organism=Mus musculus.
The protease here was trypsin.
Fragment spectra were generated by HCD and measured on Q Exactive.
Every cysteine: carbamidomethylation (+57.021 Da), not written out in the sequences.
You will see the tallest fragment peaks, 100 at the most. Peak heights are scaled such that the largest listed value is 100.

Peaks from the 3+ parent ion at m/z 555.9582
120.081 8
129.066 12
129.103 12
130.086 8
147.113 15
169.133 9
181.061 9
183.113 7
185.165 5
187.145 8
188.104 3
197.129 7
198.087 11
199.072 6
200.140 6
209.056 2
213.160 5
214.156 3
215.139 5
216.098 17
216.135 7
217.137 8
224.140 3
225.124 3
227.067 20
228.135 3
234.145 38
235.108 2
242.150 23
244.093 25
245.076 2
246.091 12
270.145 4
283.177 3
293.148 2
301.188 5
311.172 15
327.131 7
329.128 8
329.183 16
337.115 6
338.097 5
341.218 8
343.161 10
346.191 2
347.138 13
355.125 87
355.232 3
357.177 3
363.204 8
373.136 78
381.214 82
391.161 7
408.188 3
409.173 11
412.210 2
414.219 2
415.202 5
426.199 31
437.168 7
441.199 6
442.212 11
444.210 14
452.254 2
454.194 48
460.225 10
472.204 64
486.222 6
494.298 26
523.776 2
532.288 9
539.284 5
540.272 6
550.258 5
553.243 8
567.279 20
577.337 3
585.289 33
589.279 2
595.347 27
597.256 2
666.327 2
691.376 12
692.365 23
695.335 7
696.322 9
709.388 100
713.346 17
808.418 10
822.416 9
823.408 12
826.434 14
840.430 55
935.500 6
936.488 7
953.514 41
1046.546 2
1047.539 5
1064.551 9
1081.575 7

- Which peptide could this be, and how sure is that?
  EDQVIQLMNTIFSK, 0.99

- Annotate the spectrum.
  immonium F (120.081) | y1-H2O (129.103) | y1-NH3 (130.086) | y1 (147.113) | internal-VI-CO (185.165) | internal-TI-CO (187.145) | internal-NT-CO (188.104) | internal-TI-H2O (197.129) | internal-NT-H2O (198.087) | internal-QV-CO (200.140) | internal-VI (213.160) | internal-IQ-CO (214.156) | internal-TI (215.139) | internal-NT (216.098) | y2-H2O (216.135) | b2-H2O (227.067) | internal-QV (228.135) | y2 (234.145) | internal-FS (235.108) | internal-IQ (242.150) | internal-DQ (244.093) | b2 (245.076) | internal-MN (246.091) | internal-NTI-H2O (311.172) | internal-MNT-H2O (329.128) | internal-NTI (329.183) | internal-QVI (341.218) | internal-DQV (343.161) | y6-H2O 2+ (346.191) | internal-MNT (347.138) | b3-H2O (355.125) | internal-IQL (355.232) | y3-H2O (363.204) | b3 (373.136) | y3 (381.214) | y7-NH3 2+ (412.210) | a4 (444.210) | b4-H2O (454.194) | internal-LMNT (460.225) | b4 (472.204) | y4 (494.298) | y9-H2O 2+ (532.288) | b5-H2O (567.279) | y5-H2O (577.337) | b5 (585.289) | y5 (595.347) | y6-H2O (691.376) | y6-NH3 (692.365) | b6-H2O (695.335) | b6-NH3 (696.322) | y6 (709.388) | b6 (713.346) | b7-H2O (808.418) | y7-H2O (822.416) | y7-NH3 (823.408) | b7 (826.434) | y7 (840.430) | y8-H2O (935.500) | y8-NH3 (936.488) | y8 (953.514) | y9-NH3 (1064.551) | y9 (1081.575)

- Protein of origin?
  Dolichyl-diphosphooligosaccharide--protein glycosyltransferase subunit 2 (Rpn2, Q9DBG6), residues 230 to 243.

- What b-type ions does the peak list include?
  b2, b3, b4, b5, b6 and b7.

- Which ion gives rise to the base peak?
  That peak, m/z 709.388, is y6: the last 6 residues (NTIFSK), charge 1+.